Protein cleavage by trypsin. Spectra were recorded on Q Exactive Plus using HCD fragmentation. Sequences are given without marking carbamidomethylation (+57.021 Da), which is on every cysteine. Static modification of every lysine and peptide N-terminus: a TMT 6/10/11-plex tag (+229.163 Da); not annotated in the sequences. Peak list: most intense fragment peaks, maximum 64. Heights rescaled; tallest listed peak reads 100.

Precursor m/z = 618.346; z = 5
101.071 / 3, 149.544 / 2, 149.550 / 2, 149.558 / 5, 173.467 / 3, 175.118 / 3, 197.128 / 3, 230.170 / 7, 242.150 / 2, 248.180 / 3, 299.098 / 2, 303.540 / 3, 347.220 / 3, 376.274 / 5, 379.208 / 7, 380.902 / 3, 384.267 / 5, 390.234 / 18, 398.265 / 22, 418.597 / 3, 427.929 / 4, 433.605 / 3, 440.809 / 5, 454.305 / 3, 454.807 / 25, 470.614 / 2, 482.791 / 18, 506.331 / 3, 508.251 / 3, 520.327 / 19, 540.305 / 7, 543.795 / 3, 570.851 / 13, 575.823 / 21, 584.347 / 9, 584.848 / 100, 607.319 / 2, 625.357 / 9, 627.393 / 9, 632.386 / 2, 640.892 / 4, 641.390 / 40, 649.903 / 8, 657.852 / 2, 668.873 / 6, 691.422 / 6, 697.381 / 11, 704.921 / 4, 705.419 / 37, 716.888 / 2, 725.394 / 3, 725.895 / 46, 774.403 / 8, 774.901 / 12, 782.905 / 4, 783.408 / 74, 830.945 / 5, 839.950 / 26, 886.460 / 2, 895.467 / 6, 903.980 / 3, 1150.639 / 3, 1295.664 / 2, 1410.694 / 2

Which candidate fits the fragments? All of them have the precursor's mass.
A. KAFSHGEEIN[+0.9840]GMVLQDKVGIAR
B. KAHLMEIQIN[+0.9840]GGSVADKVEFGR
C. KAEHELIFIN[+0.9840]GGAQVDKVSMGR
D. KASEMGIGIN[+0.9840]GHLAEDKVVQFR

The answer is B, KAHLMEIQIN[+0.9840]GGSVADKVEFGR. Compare the matched b and y ions: 1 for A, 26 for B, 2 for C and 2 for D.

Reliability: 98%
Assignments: 175.118 y1+ | 379.208 y3+ | 508.251 y4+ | 607.319 y5+ | 482.791 y6++ | 540.305 y7++ | 1150.639 y8+ | 575.823 y8++ | 625.357 y9++ | 668.873 y10++ | 697.381 y11++ | 725.895 y12++ | 783.408 y13++ | 839.950 y14++ | 903.980 y15++ | 398.265 b3++ | 454.807 b4++ | 303.540 b4+++ | 520.327 b5++ | 347.220 b5+++ | 584.848 b6++ | 390.234 b6+++ | 641.390 b7++ | 427.929 b7+++ | 705.419 b8++ | 470.614 b8+++ | 716.888 y12-H2O++ | 774.403 y13-H2O++ | 774.901 y13-NH3++ | 830.945 y14-H2O++ | 895.467 y15-NH3++ | 632.386 b7-H2O++ | 242.150 int. IQ | 101.071 imm. Q | 230.170 cleaved tag